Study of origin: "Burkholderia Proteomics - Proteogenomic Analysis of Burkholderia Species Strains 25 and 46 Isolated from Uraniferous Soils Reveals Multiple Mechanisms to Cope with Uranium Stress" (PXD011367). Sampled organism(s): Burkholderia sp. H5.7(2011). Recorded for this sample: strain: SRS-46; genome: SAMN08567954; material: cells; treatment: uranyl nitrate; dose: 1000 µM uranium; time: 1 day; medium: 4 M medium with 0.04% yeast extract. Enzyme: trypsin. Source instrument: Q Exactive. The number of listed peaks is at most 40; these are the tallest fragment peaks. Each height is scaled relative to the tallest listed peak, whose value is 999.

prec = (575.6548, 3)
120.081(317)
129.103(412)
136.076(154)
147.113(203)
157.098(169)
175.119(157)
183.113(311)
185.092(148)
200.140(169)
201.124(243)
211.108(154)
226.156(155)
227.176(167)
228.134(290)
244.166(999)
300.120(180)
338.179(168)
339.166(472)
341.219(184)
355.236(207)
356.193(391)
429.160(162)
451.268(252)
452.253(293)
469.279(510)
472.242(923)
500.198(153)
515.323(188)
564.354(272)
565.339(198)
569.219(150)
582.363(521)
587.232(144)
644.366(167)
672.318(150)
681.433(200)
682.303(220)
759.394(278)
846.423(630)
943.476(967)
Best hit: QVQLLVTPSDEASLPK
Confidence: confident
Next best: none
Theoretical neutral mass: 1723.9356 Da | Explained intensity: 90% | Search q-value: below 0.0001 | Measured neutral mass: 1723.943 Da
Fragment ions:
120.081(317) = ?
129.103(412) = y1-H2O
136.076(154) = ?
147.113(203) = y1
157.098(169) = int(PS-CO)
175.119(157) = ?
183.113(311) = int(VT-H2O)
185.092(148) = int(PS)
200.140(169) = a2
201.124(243) = int(VT)
211.108(154) = b2-NH3
226.156(155) = y2-H2O
227.176(167) = int(LL)
228.134(290) = b2
244.166(999) = y2
300.120(180) = int(PSD)
338.179(168) = b3-H2O
339.166(472) = b3-NH3
341.219(184) = int(VQL)
355.236(207) = int(QLL)
356.193(391) = b3
429.160(162) = int(PSDE)
451.268(252) = b4-H2O
452.253(293) = b4-NH3
469.279(510) = b4
472.242(923) = y9(2+)
500.198(153) = int(PSDEA)
515.323(188) = y5
564.354(272) = b5-H2O
565.339(198) = b5-NH3
569.219(150) = ?
582.363(521) = b5
587.232(144) = int(PSDEAS)
644.366(167) = y6
672.318(150) = ?
681.433(200) = b6
682.303(220) = ?
759.394(278) = y7
846.423(630) = y8
943.476(967) = y9